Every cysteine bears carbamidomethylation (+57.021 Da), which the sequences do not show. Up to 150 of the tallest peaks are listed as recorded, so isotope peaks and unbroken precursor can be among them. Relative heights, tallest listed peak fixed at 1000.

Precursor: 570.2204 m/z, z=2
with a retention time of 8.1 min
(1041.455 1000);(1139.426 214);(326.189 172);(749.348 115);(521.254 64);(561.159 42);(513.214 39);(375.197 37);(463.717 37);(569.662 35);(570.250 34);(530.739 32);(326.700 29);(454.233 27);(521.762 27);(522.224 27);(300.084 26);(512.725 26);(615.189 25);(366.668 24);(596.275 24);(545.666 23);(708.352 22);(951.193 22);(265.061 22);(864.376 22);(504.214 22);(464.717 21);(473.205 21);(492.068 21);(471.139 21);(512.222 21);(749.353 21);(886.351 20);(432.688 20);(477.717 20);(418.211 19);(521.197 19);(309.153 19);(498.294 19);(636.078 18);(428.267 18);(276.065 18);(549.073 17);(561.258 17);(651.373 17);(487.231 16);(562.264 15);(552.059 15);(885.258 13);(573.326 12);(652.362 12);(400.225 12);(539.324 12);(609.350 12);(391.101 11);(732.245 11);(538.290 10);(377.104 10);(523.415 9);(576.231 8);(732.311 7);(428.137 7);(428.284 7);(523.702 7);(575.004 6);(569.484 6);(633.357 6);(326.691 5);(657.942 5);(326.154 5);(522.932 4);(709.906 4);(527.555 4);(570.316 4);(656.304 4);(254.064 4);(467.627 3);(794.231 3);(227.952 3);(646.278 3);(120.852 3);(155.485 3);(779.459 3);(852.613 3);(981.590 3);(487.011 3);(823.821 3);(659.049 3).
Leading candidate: DCDPGS[+79.9663]PRR, probability 0.99
PTMs: phosphorylation on S6; Chemical formula: C40H67N16O19PS; Calculated monoisotopic mass: 1138.4227 Da; Intensity explained: 23%; Source protein: Vigilin (HDLBP, Q00341); Protein positions: 939-947; Species: Homo sapiens; Measured neutral mass: 1138.426 Da
Identified fragments: 276.065 b2, 326.189 y6-H3PO4++, 326.691 y6-H3PO4++ isotope, 366.668 y6-NH3++, 428.267 y3, 432.688 y7++, 463.717 y8-H3PO4++, 651.373 y6-H3PO4, 732.311 y6-NH3, 749.348 y6, 864.376 y7, 1139.426 parent

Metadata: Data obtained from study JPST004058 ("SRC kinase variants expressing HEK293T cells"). Species sampled: Homo sapiens. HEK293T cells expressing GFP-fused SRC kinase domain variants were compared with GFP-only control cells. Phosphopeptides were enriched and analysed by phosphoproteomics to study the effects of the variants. Cleavage enzyme: trypsin.